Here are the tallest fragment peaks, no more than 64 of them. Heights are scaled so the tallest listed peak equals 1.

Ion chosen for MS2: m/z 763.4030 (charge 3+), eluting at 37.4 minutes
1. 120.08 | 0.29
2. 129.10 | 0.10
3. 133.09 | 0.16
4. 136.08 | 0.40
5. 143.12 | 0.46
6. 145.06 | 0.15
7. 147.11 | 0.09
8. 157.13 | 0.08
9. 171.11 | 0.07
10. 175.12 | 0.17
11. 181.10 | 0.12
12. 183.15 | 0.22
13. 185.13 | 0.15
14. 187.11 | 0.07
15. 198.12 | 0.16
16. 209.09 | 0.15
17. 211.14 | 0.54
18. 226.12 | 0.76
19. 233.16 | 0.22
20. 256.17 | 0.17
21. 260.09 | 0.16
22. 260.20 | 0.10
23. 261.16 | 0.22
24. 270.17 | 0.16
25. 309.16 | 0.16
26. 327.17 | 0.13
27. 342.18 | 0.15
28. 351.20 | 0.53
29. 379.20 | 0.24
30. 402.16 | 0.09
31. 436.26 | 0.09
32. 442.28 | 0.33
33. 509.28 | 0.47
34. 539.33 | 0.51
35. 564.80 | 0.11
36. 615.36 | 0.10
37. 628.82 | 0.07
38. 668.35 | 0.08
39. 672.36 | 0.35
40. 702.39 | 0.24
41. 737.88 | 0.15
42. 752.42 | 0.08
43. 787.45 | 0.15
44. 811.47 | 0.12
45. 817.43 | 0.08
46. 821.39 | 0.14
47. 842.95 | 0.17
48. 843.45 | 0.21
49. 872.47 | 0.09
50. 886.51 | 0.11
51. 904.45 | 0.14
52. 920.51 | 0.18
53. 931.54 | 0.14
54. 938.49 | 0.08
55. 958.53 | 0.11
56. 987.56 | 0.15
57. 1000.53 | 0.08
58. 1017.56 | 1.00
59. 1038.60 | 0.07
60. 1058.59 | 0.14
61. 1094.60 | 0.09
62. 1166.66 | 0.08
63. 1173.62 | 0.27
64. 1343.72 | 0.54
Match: (pyro)-QPGLPQPLMPTQPPAHALQQR
Confidence in the match: almost certain
Mods: cyclisation to pyroglutamate on the N-terminus
Molecular formula: C102H162N30O28S
Monoisotopic mass: 2287.1896 Da
Share of listed intensity explained: 39%
Bond coverage: 10 of 20
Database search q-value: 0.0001
Protein: Histone-lysine N-methyltransferase 2D (KMT2D, O14686)
Order taken from the database: Q1-P2, G3-L4, P5-Q6, P7-L8, P10-Q12, P14-A15, A17-Q20
Assignments:
1. 120.08 | 0.29 unknown
2. 129.10 | 0.10 unknown
3. 133.09 | 0.16 unknown
4. 136.08 | 0.40 unknown
5. 143.12 | 0.46 unknown
6. 145.06 | 0.15 unknown
7. 147.11 | 0.09 unknown
8. 157.13 | 0.08 unknown
9. 171.11 | 0.07 unknown
10. 175.12 | 0.17 y1+
11. 181.10 | 0.12 a2+
12. 183.15 | 0.22 unknown
13. 185.13 | 0.15 unknown
14. 187.11 | 0.07 unknown
15. 198.12 | 0.16 unknown
16. 209.09 | 0.15 b2+
17. 211.14 | 0.54 unknown
18. 226.12 | 0.76 unknown
19. 233.16 | 0.22 unknown
20. 256.17 | 0.17 unknown
21. 260.09 | 0.16 unknown
22. 260.20 | 0.10 unknown
23. 261.16 | 0.22 unknown
24. 270.17 | 0.16 unknown
25. 309.16 | 0.16 internal-PTQ-H2O
26. 327.17 | 0.13 internal-PTQ
27. 342.18 | 0.15 internal-PLM
28. 351.20 | 0.53 a4+
29. 379.20 | 0.24 b4+
30. 402.16 | 0.09 unknown
31. 436.26 | 0.09 internal-LPQP
32. 442.28 | 0.33 unknown
33. 509.28 | 0.47 y9++
34. 539.33 | 0.51 unknown
35. 564.80 | 0.11 y10-NH3++
36. 615.36 | 0.10 y5+
37. 628.82 | 0.07 unknown
38. 668.35 | 0.08 unknown
39. 672.36 | 0.35 y12++
40. 702.39 | 0.24 unknown
41. 737.88 | 0.15 y13++
42. 752.42 | 0.08 y6+
43. 787.45 | 0.15 unknown
44. 811.47 | 0.12 unknown
45. 817.43 | 0.08 unknown
46. 821.39 | 0.14 unknown
47. 842.95 | 0.17 y15++
48. 843.45 | 0.21 y15++ isotope
49. 872.47 | 0.09 unknown
50. 886.51 | 0.11 unknown
51. 904.45 | 0.14 unknown
52. 920.51 | 0.18 y8+
53. 931.54 | 0.14 unknown
54. 938.49 | 0.08 unknown
55. 958.53 | 0.11 unknown
56. 987.56 | 0.15 unknown
57. 1000.53 | 0.08 y9-NH3+
58. 1017.56 | 1.00 y9+
59. 1038.60 | 0.07 unknown
60. 1058.59 | 0.14 unknown
61. 1094.60 | 0.09 unknown
62. 1166.66 | 0.08 unknown
63. 1173.62 | 0.27 unknown
64. 1343.72 | 0.54 y12+

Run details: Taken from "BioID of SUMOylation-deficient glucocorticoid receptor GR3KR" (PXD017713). Organism: Homo sapiens. Sample details: strain: Flp-In 293 T-REx; material: cells; genotype: BirA*-GR3KR SUMOylation-deficient glucocorticoid receptor (K277,293,703R), tetracycline-inducible; treatment: dexamethasone; time: 6 h; extract: Strep-Tactin biotin pull-down. Enzymatic digestion was performed using trypsin. MS2 spectra: HCD, acquired on LTQ Orbitrap Elite.